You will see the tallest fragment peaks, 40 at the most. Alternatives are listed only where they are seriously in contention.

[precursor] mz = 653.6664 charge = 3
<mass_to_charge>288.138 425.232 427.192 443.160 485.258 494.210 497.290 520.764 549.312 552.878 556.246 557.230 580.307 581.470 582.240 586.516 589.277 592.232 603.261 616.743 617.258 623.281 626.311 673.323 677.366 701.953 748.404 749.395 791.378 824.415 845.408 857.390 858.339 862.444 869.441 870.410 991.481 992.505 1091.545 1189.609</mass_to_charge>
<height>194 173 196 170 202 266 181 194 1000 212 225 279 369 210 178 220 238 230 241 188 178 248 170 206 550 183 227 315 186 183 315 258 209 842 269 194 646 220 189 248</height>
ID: MLVSGQGPVVENAQGLGFR, probable
Elemental formula: C85H139N25O26S | Calculated monoisotopic mass: 1958.0044 Da | Precursor mass error: -13.8 ppm | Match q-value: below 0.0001 | Observed mass: 1957.977 Da
Annotated peaks: 425.232 PVVE internal, 549.312 y5, 673.323 b7, 677.366 y6, 748.404 y7, 845.408 y8-NH3, 862.444 y8, 869.441 b9, 991.481 y9, 1189.609 y11

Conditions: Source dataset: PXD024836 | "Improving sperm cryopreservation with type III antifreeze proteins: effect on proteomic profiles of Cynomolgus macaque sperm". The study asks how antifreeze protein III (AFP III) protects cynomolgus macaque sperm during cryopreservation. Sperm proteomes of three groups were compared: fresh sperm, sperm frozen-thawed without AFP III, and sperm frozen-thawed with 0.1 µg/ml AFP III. Experimental condition: organism: Macaca fascicularis; material: sperm. Digest: trypsin. Data were collected on timsTOF Pro.